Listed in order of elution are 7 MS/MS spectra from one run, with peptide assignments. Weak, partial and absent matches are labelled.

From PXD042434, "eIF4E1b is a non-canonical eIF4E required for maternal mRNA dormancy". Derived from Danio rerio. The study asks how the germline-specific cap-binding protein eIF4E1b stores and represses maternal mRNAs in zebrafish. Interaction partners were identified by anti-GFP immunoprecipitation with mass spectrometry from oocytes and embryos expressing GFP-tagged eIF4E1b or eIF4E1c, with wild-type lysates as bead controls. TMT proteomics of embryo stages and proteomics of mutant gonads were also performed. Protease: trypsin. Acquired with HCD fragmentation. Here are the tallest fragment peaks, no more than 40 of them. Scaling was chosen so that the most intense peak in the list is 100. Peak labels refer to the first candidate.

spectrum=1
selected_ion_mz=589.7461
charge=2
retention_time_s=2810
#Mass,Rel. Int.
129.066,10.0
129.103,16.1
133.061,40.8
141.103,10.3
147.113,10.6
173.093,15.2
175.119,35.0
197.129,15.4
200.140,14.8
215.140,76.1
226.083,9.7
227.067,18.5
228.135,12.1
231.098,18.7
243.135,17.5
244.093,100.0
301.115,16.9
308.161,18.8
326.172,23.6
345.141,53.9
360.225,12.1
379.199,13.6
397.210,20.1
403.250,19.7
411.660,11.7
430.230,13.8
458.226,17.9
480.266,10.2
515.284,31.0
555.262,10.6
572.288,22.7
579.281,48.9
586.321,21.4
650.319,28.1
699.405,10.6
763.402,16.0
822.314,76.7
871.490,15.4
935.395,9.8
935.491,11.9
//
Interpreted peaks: 147.11 [y1] | 822.31 [y7] | 411.66 [y7++] | 935.40 [y8] | 244.09 [b2] | 129.10 [y1-H2O] | 226.08 [b2-H2O] | 227.07 [b2-NH3] | 397.21 [internal LPAD]
Ranking: {"DQLPADEC[+45.9877]NK": "90%"}

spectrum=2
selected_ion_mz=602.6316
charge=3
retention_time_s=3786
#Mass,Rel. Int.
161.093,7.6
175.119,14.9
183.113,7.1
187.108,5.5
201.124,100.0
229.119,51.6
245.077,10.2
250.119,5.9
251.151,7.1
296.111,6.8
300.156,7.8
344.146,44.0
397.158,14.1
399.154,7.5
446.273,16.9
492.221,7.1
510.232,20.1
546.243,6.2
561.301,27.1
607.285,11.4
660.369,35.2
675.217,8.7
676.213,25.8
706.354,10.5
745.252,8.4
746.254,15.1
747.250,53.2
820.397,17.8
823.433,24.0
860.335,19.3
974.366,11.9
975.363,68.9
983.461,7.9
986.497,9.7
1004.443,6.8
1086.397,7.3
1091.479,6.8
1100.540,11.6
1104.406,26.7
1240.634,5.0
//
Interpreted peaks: 175.12 [y1] | 1240.63 [y11] | 161.09 [a2]
Ranking: {"TSYDVSDSGQLEHIVR": "60%", "another sequence or form": "40%"}

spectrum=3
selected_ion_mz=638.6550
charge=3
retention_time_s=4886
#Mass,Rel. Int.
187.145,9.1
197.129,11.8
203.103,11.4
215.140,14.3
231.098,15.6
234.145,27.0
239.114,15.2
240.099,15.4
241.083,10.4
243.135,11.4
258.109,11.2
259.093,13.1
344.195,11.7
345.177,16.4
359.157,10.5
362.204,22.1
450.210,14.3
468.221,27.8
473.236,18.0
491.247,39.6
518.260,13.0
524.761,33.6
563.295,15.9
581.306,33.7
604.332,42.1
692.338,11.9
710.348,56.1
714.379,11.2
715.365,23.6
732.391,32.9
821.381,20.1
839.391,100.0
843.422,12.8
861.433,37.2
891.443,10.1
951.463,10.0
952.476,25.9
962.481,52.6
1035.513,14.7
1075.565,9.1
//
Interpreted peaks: 234.15 [y2] | 362.20 [y3] | 491.25 [y4] | 604.33 [y5] | 732.39 [y6] | 861.43 [y7] | 962.48 [y8] | 1075.57 [y9] | 239.11 [b2] | 468.22 [b4] | 581.31 [b5] | 710.35 [b6] | 839.39 [b7] | 952.48 [b8] | 344.20 [y3-H2O] | 345.18 [y3-NH3] | 473.24 [y4-H2O] | 714.38 [y6-H2O] | 715.37 [y6-NH3] | 843.42 [y7-H2O] | 450.21 [b4-H2O] | 563.30 [b5-H2O] | 692.34 [b6-H2O] | 821.38 [b7-H2O] | 1035.51 [b9-H2O] | 518.26 [b9-H2O++] | 187.15 [internal TL-CO] | 197.13 [internal TL-H2O] | 203.10 [internal TE-CO] | 215.14 [internal TL] | 231.10 [internal TE] | 240.10 [internal EQ-H2O] | 241.08 [internal EE-H2O] | 243.14 [internal LE] | 258.11 [internal EQ] | 259.09 [internal EE] | 359.16 [internal TEQ]
Ranking: {"HTQTLEELTEQLEQSK": "99%"}

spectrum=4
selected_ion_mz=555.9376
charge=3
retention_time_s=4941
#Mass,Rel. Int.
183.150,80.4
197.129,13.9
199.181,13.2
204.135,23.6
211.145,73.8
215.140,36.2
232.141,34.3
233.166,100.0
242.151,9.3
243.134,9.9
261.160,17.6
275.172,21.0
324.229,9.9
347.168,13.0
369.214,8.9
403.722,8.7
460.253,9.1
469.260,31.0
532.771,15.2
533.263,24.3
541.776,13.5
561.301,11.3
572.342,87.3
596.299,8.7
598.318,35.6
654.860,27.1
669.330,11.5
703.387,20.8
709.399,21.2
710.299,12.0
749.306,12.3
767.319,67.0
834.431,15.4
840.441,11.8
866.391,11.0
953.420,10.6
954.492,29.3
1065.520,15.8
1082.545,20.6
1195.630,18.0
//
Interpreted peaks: 232.14 [y2] | 347.17 [y3] | 460.25 [y4] | 561.30 [y5] | 710.30 [y6] | 767.32 [y7] | 866.39 [y8] | 953.42 [y9] | 243.13 [b2] | 749.31 [y7-H2O] | 215.14 [a2]
Ranking: {"EILGTAQSVGC[+45.9877]TIDGR": "90%"}
Probably co-isolated: LFPLIQNMHPSLAGK (3+, m/z 555.98): 204.14 [y2] | 261.16 [b2] | 275.17 [y3] | 572.34 [y6] | 709.40 [y7] | 840.44 [y8] | 954.49 [y9] | 1082.55 [y10] | 1195.63 [y11]

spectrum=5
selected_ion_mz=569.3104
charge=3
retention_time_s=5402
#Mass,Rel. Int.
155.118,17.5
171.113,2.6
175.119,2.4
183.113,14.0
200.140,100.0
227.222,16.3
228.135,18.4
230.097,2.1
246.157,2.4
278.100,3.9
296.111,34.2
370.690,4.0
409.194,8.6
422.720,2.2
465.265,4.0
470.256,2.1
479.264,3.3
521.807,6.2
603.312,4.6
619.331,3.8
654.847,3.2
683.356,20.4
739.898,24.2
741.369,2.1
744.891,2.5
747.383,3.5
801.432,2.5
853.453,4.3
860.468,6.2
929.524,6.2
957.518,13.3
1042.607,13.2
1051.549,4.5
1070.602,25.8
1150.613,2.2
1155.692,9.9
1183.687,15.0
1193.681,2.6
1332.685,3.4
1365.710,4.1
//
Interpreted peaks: 296.11 [y2] | 409.19 [y3] | 619.33 [y5] | 1051.55 [y8] | 1150.61 [y9] | 654.85 [y11++] | 1365.71 [y12] | 683.36 [y12++] | 739.90 [y13++] | 228.14 [b2] | 278.10 [y2-H2O] | 200.14 [a2] | 171.11 [internal LG]
Ranking: {"NILGGTVFREPIIC[+45.9877]K": "90%"}

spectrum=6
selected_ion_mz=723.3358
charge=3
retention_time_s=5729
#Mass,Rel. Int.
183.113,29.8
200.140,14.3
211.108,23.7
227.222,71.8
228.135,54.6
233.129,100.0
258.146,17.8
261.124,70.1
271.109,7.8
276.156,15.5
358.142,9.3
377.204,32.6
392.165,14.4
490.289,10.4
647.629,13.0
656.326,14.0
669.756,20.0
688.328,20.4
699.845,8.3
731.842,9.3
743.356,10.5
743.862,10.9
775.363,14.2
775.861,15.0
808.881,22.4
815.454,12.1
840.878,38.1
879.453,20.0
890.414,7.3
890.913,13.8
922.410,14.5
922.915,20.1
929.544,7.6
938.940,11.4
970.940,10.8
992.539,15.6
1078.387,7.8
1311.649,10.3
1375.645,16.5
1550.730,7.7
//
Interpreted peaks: 276.16 [y2] | 377.20 [y3] | 490.29 [y4] | 879.45 [y7] | 992.54 [y8] | 1375.65 [y11] | 688.33 [y11++] | 731.84 [y12++] | 775.36 [y13++] | 840.88 [y14++] | 922.41 [y15++] | 970.94 [y16++] | 647.63 [y16+++] | 228.14 [b2] | 890.41 [b8] | 258.15 [y2-H2O] | 815.45 [y7-CH4SO] | 1311.65 [y11-CH4SO] | 656.33 [y11-CH4SO++] | 699.85 [y12-CH4SO++] | 743.36 [y13-CH4SO++] | 808.88 [y14-CH4SO++] | 938.94 [y16-CH4SO++] | 211.11 [b2-NH3] | 200.14 [a2] | 392.17 [internal PYM] | 743.86 [y13-CH4SO++ iso1] | 775.86 [y13++ iso1] | 922.92 [y15++ iso1]
Ranking: {"INPYMSSPC[+45.9877]HIEM[+15.9949]ILTEK": "90%"}

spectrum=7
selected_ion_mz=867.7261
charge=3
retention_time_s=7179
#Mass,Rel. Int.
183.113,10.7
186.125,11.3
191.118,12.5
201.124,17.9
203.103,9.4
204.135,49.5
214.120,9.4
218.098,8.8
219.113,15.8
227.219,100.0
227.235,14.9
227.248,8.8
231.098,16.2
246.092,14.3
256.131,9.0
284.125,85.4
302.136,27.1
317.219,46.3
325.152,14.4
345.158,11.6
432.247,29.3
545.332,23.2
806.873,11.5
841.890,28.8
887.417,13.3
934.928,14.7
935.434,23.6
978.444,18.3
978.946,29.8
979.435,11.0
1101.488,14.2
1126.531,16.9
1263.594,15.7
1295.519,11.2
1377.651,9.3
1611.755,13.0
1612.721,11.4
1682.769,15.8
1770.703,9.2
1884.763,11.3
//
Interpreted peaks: 204.14 [y2] | 317.22 [y3] | 432.25 [y4] | 545.33 [y5] | 1126.53 [y10] | 1263.59 [y11] | 1682.77 [y15] | 841.89 [y15++] | 934.93 [y16++] | 978.44 [y17++] | 302.14 [b3] | 186.13 [y2-H2O] | 284.13 [b3-H2O] | 203.10 [internal TE-CO] | 214.12 [internal VN] | 218.10 [internal NM-CO] | 231.10 [internal TE] | 246.09 [internal NM] | 345.16 [internal VNM] | 935.43 [y16++ iso1] | 978.95 [y17++ iso1]
Ranking: {"ATEVNMSWASFNHGDC[+45.9877]FILDLGK": "90%"}